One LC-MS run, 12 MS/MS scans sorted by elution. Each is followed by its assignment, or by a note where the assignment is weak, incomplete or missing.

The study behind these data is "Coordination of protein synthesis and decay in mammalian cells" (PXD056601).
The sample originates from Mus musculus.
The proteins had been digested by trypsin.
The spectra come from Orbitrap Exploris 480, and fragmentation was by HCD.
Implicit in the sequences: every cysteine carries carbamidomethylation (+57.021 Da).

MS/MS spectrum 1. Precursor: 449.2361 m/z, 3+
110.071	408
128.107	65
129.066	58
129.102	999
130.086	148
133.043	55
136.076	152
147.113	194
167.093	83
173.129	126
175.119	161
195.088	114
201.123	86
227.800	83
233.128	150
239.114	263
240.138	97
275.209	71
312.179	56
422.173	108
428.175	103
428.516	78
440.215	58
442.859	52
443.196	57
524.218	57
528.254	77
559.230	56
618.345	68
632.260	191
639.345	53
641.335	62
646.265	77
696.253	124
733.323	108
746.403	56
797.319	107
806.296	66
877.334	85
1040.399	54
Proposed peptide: AKEAAEQDVEKK, 90%
Molecular formula: C56H96N16O22 | Calculated mass: 1344.6885 Da | Bonds covered: 4 of 11
Identified fragments: 129.102 (y_1-H2O+) | 147.113 (y_1+) | 130.086 (y_1-NH3+) | 275.209 (y_2+) | 618.345 (y_5+) | 746.403 (y_6+)
Looks chimeric with: THTGEKPYACSHCDK, charge 4, m/z 448.44; its peaks: 239.114 (b_2+) | 422.173 (y_3+) | 559.230 (y_4+) | 646.265 (y_5+) | 806.296 (y_6+) | 877.334 (y_7+) | 1040.399 (y_8+)

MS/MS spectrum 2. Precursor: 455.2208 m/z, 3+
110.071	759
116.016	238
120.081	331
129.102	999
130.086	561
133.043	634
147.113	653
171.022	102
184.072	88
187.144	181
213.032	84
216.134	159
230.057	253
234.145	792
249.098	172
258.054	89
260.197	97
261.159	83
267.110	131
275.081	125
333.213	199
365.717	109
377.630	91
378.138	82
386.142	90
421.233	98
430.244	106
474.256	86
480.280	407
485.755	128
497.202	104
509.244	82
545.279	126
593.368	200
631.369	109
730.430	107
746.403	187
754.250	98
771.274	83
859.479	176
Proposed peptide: DNSGMIDKNELK, 90%
Molecular formula: C55H94N16O22S | Calculated mass: 1362.6449 Da | Bonds covered: 5 of 11
Identified fragments: 129.102 (y_1-H2O+) | 147.113 (y_1+) | 130.086 (y_1-NH3+) | 746.403 (y_6+) | 859.479 (y_7+) | 631.369 (y_5+) | 430.244 (y_7++) | 421.233 (y_7-H2O++) | 260.197 (y_2+)

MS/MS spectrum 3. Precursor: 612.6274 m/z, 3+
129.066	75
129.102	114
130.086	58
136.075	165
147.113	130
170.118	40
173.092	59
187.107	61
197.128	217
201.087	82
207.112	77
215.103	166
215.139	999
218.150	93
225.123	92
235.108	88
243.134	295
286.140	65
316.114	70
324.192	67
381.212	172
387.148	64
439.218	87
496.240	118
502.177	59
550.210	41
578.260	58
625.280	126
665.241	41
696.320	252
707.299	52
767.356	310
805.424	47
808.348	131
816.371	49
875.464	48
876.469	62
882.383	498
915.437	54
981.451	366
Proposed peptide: AEVGKDESVITEEMNGK, 90%
Molecular formula: C75H126N20O31S | Calculated mass: 1834.8619 Da | Bonds covered: 7 of 16
Identified fragments: 808.348 (y_7+) | 147.113 (y_1+) | 129.102 (y_1-H2O+) | 201.087 (b_2+) | 187.107 (y_2-NH3+) | 173.092 (a_2+) | 578.260 (y_5+) | 130.086 (y_1-NH3+) | 915.437 (b_9+) | 707.299 (y_6+) | 816.371 (b_8+)

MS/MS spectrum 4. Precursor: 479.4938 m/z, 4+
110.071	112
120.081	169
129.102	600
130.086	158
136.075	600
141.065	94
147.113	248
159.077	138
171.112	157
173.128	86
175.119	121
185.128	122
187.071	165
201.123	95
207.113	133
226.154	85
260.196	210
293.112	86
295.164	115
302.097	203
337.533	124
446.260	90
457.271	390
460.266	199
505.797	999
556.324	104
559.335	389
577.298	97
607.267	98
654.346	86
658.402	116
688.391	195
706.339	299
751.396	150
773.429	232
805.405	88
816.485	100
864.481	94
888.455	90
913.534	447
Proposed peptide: AYTDAASLEAHLSTHTVK, 60%; else ESETTREAFPELKSYK, 5%
Identified fragments, assuming the first: 129.102 (y_1-H2O+) | 136.075 (imm. Y) | 147.113 (y_1+) | 130.086 (y_1-NH3+) | 207.113 (a_2+) | 110.071 (imm. H) | 654.346 (y_6-H2O+)
Looks chimeric with: VKGEYEVTPPKLEGELK, charge 4, m/z 479.76; its peaks: 260.196 (y_2+) | 446.260 (y_4+) | 577.298 (b_5+) | 688.391 (y_6+) | 706.339 (b_6+) | 805.405 (b_7+) | 816.485 (y_7+) | 913.534 (y_8+)

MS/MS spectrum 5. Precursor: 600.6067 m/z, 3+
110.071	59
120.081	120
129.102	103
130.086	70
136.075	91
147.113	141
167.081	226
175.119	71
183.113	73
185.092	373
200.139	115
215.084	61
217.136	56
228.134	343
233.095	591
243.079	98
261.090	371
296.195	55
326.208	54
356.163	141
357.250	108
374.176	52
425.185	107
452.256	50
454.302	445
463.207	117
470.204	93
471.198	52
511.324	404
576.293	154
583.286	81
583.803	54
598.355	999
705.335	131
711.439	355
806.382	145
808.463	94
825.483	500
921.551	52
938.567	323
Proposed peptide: MTNGFSGADLTEICQR, 90%
Molecular formula: C73H118N22O27S2 | Calculated mass: 1798.7978 Da | Bonds covered: 6 of 15
Identified fragments: 233.095 (b_2+) | 576.293 (y_4+) | 806.382 (y_6+) | 705.335 (y_5+) | 120.081 (imm. F) | 463.207 (y_3+) | 175.119 (y_1+) | 215.084 (b_2-H2O+)
Looks chimeric with: EMLNISGPPLK, charge 2, m/z 599.83; its peaks: 147.113 (y_1+) | 261.090 (b_2+) | 357.250 (y_3+) | 374.176 (b_3+) | 454.302 (y_4+) | 511.324 (y_5+) | 598.355 (y_6+) | 711.439 (y_7+) | 825.483 (y_8+) | 938.567 (y_9+)

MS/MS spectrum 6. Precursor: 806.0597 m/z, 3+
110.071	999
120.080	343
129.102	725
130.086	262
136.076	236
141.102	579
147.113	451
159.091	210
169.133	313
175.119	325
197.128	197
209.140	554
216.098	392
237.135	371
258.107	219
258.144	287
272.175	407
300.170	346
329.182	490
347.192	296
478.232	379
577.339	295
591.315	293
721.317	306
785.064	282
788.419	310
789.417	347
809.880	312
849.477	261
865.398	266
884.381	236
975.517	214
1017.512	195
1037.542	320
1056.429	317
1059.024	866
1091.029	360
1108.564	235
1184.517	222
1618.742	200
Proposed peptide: IWEQIQPDLHTNAECVATYK, 60%
Identified fragments: 110.071 (imm. H) | 129.102 (y_1-H2O+) | 147.113 (y_1+) | 272.175 (a_2+) | 300.170 (b_2+) | 809.880 (y_14++) | 865.398 (y_15-NH3++) | 130.086 (y_1-NH3+) | 136.076 (imm. Y) | 159.091 (imm. W) | 1618.742 (y_14+)

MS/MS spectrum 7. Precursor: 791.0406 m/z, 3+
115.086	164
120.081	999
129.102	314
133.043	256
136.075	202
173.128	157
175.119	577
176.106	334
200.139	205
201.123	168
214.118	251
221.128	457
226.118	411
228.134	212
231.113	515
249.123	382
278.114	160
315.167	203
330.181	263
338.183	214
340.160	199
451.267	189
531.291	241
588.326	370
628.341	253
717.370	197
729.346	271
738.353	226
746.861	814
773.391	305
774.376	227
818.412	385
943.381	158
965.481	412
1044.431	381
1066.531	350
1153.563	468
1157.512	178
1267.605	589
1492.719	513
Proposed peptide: FTVNLSGCPQNSTFTEHLYR, 99%
Molecular formula: C104H155N29O33S | Calculated mass: 2370.1063 Da | Bonds covered: 12 of 19
Identified fragments: 120.081 (imm. F) | 746.861 (y_12++) | 1267.605 (y_10+) | 175.119 (y_1+) | 231.113 (b_2-H2O+) | 1492.719 (y_12+) | 1153.563 (y_9+) | 221.128 (a_2+) | 965.481 (y_7+) | 226.118 (internal PQ) | 818.412 (y_6+) | 249.123 (b_2+) | 588.326 (y_4+) | 1066.531 (y_8+) | 330.181 (b_3-H2O+) | 133.043 (imm. C(cam)) | 214.118 (internal VN) | 738.353 (y_12-NH3++) | 338.183 (y_2+) | 228.134 (internal NL) | 200.139 (internal NL-CO) | 315.167 (internal TVN) | 136.075 (imm. Y) | 340.160 (internal PQN) | 717.370 (y_5+) | 451.267 (y_3+) | 201.123 (internal TV) | 173.128 (internal TV-CO)
Looks chimeric with: GYGFITFSDSECAK, charge 2, m/z 791.35; its peaks: 278.114 (b_3+) | 943.381 (y_8+) | 1044.431 (y_9+) | 1157.512 (y_10+)

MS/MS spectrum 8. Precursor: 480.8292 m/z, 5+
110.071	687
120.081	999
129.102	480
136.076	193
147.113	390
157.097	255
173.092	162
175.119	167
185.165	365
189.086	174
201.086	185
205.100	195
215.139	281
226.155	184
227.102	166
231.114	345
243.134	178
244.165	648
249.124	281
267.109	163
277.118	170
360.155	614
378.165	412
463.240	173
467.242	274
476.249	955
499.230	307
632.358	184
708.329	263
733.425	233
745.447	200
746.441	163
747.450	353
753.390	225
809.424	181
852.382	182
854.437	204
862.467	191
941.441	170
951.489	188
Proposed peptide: EFTMAEIEHFVDPTEKDHPK, 90%
Molecular formula: C107H158N26O35S | Calculated mass: 2399.1104 Da | Bonds covered: 7 of 19
Identified fragments: 120.081 (imm. F) | 476.249 (y_8++) | 110.071 (imm. H) | 244.165 (y_2+) | 360.155 (b_3-H2O+) | 129.102 (y_1-H2O+) | 378.165 (b_3+) | 147.113 (y_1+) | 499.230 (internal HFVD) | 249.124 (a_2+) | 215.139 (internal EI-CO) | 467.242 (y_8-H2O++) | 708.329 (internal PTEKDH) | 753.390 (y_6+) | 854.437 (y_7+) | 951.489 (y_8+) | 201.086 (internal AE) | 226.155 (y_2-H2O+) | 243.134 (internal EI) | 277.118 (b_2+) | 267.109 (internal EH) | 173.092 (internal AE-CO)

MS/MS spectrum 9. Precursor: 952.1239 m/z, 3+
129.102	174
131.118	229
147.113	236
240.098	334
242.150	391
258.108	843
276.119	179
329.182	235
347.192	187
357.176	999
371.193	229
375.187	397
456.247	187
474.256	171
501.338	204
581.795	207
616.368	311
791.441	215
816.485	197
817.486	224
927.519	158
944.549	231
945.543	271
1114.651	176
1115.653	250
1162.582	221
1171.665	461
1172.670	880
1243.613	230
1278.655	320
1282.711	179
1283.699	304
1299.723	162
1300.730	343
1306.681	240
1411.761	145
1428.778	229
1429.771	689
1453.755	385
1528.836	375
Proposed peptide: LQEMGFVDMGPENKPLSLQETYEAK, 60%
Identified fragments: 242.150 (b_2+) | 1278.655 (y_11+) | 147.113 (y_1+) | 329.182 (y_3-H2O+) | 371.193 (b_3+) | 347.192 (y_3+) | 129.102 (y_1-H2O+)
Looks chimeric with: STSVVEQGGIQTVDQLIK, charge 2, m/z 951.51; its peaks: 276.119 (b_3+) | 375.187 (b_4+) | 474.256 (b_5+) | 501.338 (y_4+) | 616.368 (y_5+) | 816.485 (y_7+) | 1114.651 (y_10+) | 1171.665 (y_11+) | 1299.723 (y_12+)

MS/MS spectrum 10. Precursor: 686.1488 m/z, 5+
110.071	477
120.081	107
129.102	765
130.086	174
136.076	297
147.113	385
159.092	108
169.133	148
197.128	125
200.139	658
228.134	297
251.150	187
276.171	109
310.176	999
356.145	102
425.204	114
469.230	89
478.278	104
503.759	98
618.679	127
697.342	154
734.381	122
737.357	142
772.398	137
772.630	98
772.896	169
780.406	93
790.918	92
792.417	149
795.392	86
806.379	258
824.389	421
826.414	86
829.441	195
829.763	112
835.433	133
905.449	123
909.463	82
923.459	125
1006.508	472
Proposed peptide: NIIHGSDSVESAEKEIHLWFKPEELIDYK, 99%
Molecular formula: C156H236N38O49 | Calculated mass: 3425.7143 Da | Bonds covered: 14 of 28
Identified fragments: 310.176 (y_2+) | 129.102 (y_1-H2O+) | 200.139 (a_2+) | 110.071 (imm. H) | 1006.508 (y_8+) | 824.389 (b_8+) | 147.113 (y_1+) | 228.134 (b_2+) | 136.076 (imm. Y) | 806.379 (b_8-H2O+) | 251.150 (internal IH) | 130.086 (y_1-NH3+) | 697.342 (internal PEELID) | 792.417 (y_19+++) | 737.357 (b_7+) | 835.433 (y_20+++) | 923.459 (b_9+) | 905.449 (b_9-H2O+) | 734.381 (y_11++) | 425.204 (y_3+) | 276.171 (internal FK) | 159.092 (imm. W) | 120.081 (imm. F) | 478.278 (b_4+) | 356.145 (internal PEE) | 503.759 (y_8++) | 780.406 (y_6+) | 790.918 (y_12++) | 469.230 (internal PEEL) | 909.463 (y_7+)

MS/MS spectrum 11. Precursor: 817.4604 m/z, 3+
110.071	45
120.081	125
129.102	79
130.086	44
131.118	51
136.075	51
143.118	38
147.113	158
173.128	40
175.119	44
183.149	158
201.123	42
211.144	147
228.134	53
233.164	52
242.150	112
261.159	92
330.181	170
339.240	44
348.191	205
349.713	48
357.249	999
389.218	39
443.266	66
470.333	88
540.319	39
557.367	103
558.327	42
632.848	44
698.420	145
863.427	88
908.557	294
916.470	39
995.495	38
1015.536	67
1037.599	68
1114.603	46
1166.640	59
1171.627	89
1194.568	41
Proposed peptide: WDRPLFTVVGLEEPLPLAEIR, 90%
Molecular formula: C115H180N28O31 | Calculated mass: 2449.3369 Da | Bonds covered: 9 of 20
Identified fragments: 908.557 (y_8+) | 348.191 (internal FTV) | 330.181 (internal FTV-H2O) | 698.420 (y_6+) | 120.081 (imm. F) | 1171.627 (b_10+) | 1037.599 (y_9+) | 1015.536 (b_8+) | 1166.640 (y_10+) | 349.713 (y_6++) | 1114.603 (b_9+) | 175.119 (y_1+) | 558.327 (internal PLFTV) | 916.470 (b_7+)

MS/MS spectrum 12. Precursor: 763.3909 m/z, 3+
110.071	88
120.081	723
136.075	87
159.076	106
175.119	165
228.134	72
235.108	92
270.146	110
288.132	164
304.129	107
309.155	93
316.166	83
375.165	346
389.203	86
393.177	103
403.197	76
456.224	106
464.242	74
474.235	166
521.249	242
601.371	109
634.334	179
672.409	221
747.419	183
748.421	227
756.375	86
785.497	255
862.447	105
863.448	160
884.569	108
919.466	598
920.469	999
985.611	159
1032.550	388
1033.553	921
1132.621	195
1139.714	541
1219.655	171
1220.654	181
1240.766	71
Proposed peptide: VQDDEVGDGTTSVTVLAAELLR, 90%
Molecular formula: C96H162N26O38 | Calculated mass: 2287.1543 Da | Bonds covered: 7 of 21
Identified fragments: 785.497 (y_7+) | 672.409 (y_6+) | 175.119 (y_1+) | 985.611 (y_9+) | 601.371 (y_5+) | 884.569 (y_8+) | 228.134 (b_2+)
Looks chimeric with: ASFSVLGDILGSAMR, charge 2, m/z 762.40; its peaks: 159.076 (b_2+) | 393.177 (b_4+) | 634.334 (y_6+) | 747.419 (y_7+) | 862.447 (y_8+)